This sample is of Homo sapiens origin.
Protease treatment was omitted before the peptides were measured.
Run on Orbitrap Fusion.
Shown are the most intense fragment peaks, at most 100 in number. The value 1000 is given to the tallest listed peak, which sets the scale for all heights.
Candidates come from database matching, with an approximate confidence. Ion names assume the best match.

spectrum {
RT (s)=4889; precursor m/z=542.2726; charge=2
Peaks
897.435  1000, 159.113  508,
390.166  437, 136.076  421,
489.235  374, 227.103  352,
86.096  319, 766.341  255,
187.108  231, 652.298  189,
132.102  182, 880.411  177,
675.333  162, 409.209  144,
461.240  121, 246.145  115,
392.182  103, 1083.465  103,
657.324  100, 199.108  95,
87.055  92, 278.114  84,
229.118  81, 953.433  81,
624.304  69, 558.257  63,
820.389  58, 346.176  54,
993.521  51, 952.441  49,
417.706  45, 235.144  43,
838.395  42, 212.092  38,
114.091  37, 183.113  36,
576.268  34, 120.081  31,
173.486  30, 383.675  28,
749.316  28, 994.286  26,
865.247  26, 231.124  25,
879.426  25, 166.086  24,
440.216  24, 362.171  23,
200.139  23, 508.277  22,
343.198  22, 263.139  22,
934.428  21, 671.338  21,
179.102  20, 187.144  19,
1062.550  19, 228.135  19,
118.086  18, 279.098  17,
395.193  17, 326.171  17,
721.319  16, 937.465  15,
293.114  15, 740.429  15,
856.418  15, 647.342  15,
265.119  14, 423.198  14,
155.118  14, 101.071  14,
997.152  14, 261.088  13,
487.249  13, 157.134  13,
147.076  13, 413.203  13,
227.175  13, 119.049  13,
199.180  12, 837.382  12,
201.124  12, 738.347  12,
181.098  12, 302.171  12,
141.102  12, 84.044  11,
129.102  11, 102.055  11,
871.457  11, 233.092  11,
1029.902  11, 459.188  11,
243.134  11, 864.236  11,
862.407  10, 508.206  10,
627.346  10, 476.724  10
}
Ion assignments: y1 +L (132.102) | y2 +N (246.145) | y3 +Y (409.209) | y4 +V (508.277) | y5 +Y (671.338) | y7 +PE (897.435) | b2 +SV (187.108) | b4 +PE (413.203) | b5 +Y (576.268) | b6 +V (675.333) | b7 +Y (838.395) | b8 +N (952.441) | y1-H2O (114.091) | y2-H2O (228.135) | y2-NH3 (229.118) | y3-NH3 (392.182) | y7-H2O (879.426) | y7-NH3 (880.411) | b4-H2O (395.193) | b5-H2O (558.257) | b6-H2O (657.324) | b7-H2O (820.389) | b8-H2O (934.428) | a2 (159.113) | a6 (647.342) | int. PE-CO (199.108) | int. PE (227.103) | int. YV-CO (235.144) | int. YV (263.139) | int. EY-CO (265.119) | int. YN (278.114) | int. EY (293.114) | int. VPE (326.171) | int. PEY (390.166) | int. VPEY (489.235) | int. PEYVY (652.298) | int. PEYVYN (766.341) | E-H2O immonium (84.044) | L/I immonium (86.096) | N immonium (87.055) | E immonium (102.055) | Y immonium (136.076)
Peptide: SVPEYVYNL
Confidence in the match: 0.99
Also possible: none
Mods: none | Formula: C51H74N10O16 | Calculated monoisotopic mass: 1082.5284 Da | Bond coverage: 6 of 8 | Precursor neutral mass: 1082.531 Da